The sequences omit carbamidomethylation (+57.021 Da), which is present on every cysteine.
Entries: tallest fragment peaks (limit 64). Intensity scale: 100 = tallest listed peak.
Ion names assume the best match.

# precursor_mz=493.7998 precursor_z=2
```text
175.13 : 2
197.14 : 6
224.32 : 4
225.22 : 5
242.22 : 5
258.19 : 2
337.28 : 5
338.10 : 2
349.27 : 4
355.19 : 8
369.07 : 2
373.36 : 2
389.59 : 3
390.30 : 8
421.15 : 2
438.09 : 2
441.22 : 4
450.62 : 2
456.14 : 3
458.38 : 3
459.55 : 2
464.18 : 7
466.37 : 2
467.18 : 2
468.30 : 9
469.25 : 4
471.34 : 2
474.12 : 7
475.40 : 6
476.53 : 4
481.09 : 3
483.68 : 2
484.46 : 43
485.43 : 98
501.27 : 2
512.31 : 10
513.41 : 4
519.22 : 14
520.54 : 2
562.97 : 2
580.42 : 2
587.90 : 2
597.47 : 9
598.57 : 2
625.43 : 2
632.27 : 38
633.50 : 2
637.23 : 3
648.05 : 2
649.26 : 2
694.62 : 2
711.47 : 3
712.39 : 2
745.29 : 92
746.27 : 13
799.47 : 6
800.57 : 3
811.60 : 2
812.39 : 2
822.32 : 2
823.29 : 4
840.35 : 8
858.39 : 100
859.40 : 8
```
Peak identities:
| m/z | ion |
|---|---|
| 858.39 | y7 |
| 745.29 | y6 |
| 484.46 | prec-H2O++ |
| 632.27 | y5 |
| 519.22 | y4 |
| 746.27 | y6 13C |
| 468.30 | b4 |
| 597.47 | b5 |
| 355.19 | b3 |
| 859.40 | y7 13C |
| 390.30 | y3 |
| 242.22 | b2 |
| 337.28 | b3-H2O |
| 225.22 | b2-NH3 |
| 711.47 | b6 |
| 258.19 | y2-H2O |
| 598.57 | b5 13C |
| 580.42 | b5-NH3 |
| 501.27 | y4-H2O |
Best candidate: KLIIENEK [secure, 99%]
Calculated mass: 985.5808 Da; Mass error: +4.3 ppm; Matched intensity: 61%; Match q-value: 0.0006; Protein match: Os07g0661700 protein (P0453E03.109, A3BN37); Position in protein: 75-82; Observed mass: 985.585 Da; Order not fixed by the main ion series: E7-K8

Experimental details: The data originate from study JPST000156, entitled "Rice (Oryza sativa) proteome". The sample comes from Oryza sativa. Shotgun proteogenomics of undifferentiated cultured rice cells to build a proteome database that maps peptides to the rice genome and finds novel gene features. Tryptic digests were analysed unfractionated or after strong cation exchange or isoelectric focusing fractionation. Conditions of this sample: material: undifferentiated cultured cells; extract: tryptic digest; fraction: IEF fraction 4. Proteins were subjected to digestion with trypsin. The mass spectrometer was LTQ Orbitrap. Fragments were measured at unit resolution, so match them within 0.5 m/z.